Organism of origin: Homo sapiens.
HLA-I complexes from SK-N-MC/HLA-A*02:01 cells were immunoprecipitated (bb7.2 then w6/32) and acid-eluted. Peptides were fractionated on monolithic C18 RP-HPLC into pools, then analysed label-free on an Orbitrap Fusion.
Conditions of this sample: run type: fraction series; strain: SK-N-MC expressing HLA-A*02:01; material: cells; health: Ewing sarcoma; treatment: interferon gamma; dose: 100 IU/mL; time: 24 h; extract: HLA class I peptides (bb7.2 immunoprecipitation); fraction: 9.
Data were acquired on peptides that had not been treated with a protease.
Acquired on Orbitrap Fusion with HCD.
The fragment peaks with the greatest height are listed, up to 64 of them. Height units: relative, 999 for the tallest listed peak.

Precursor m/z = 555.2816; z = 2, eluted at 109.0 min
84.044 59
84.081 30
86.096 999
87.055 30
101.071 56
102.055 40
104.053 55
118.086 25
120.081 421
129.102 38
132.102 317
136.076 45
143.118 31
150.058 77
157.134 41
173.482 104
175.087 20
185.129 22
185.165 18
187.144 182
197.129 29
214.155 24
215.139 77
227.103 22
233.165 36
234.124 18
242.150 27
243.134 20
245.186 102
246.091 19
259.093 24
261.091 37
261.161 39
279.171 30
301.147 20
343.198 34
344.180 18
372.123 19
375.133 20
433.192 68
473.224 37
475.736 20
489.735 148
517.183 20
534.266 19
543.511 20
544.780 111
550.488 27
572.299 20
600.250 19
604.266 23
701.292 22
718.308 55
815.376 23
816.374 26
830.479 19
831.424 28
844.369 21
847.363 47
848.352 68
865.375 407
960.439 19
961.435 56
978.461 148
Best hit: TLEEMNFLL
How sure: very strong
Theoretical neutral mass: 1108.5474 Da
Precursor error: +1.1 ppm
Matched intensity: 72%
Bond coverage: 7 of 8
Protein match: Protein FAM135A (FAM135A, Q9P2D6)
Protein's organism: Homo sapiens
Precursor neutral mass: 1108.549 Da
Order taken from the database: T1-L2
Fragment matches: 84.044 -> immonium E-H2O; 86.096 -> immonium L/I; 87.055 -> immonium N; 102.055 -> immonium E; 104.053 -> immonium M; 120.081 -> immonium F; 132.102 -> y(1); 187.144 -> a(2); 197.129 -> b(2)-H2O; 215.139 -> b(2); 233.165 -> int FL-CO; 243.134 -> int LE; 245.186 -> y(2); 246.091 -> int MN; 259.093 -> int EE; 261.091 -> int EM; 261.161 -> int FL; 344.180 -> b(3); 375.133 -> int EMN; 473.224 -> b(4); 604.266 -> b(5); 718.308 -> b(6); 847.363 -> b(7)-H2O; 848.352 -> b(7)-NH3; 865.375 -> b(7); 961.435 -> b(8)-NH3; 978.461 -> b(8)